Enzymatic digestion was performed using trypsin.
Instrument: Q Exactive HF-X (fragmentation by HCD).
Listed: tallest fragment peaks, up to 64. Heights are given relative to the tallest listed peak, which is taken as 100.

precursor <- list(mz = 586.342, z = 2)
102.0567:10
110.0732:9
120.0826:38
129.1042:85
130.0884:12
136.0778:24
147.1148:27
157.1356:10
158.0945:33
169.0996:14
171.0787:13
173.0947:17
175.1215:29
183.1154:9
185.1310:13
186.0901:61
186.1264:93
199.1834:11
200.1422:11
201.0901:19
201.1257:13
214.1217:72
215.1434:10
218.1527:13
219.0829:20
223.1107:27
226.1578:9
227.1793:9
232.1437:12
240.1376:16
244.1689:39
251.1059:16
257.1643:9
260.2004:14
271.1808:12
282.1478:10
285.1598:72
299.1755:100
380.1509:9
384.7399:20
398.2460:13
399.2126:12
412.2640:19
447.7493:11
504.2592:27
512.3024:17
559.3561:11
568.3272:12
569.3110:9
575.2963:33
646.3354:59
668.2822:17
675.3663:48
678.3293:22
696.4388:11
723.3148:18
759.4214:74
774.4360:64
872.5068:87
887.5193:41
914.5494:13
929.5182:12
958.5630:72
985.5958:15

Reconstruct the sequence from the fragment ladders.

The precursor m/z of 586.342 at charge 2+ translates to a neutral mass of 1170.669 Da.

From a start of water plus a proton (19.018), the y ions read from the C-terminal end:
y1 175.1215: +156.1037 = R
y3 399.2126: +224.0911 = a gap that could be H + S
y4 512.3024: +113.0898 = L/I
y5 675.3663: +163.0639 = Y
y6 774.4360: +99.0697 = V
y7 887.5193: +113.0833 = L/I
y8 958.5630: +71.0437 = A
MH+ - last y ion: 213.11 = a gap that could be G + R, or N + V

b series, read from the N-terminus, beginning at a proton (1.007):
b2 214.1217: +213.1144 = a gap that could be G + R, or N + V
b3 285.1598: +71.0381 = A
b4 398.2460: +113.0862 = L/I

Reading, N- to C-terminus: [213.1144 Da]ALVYL[224.0911 Da]R (unresolved stretches are given as masses). I and L are not distinguished.

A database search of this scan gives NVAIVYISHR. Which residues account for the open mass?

213.1144 = NV (calculated 213.111)
224.0911 = SH (calculated 224.091)
Whole peptide: calculated 1170.651 Da, measured 1170.669.

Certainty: 99%
Assignments: 175.12 y1, 399.21 y3, 512.30 y4, 675.37 y5, 774.44 y6, 887.52 y7, 958.56 y8, 214.12 b2, 285.16 b3, 398.25 b4, 158.09 y1-NH3, 186.13 a2, 257.16 a3, 110.07 imm H, 136.08 imm Y
Likely interfering peptide: NAIILAAGQGSR, charge 2, m/z 585.84; its peaks: 186.09 b2, 299.18 b3, 412.26 b4, 504.26 y5, 575.30 y6, 646.34 y7, 759.42 y8, 872.51 y9, 985.60 y10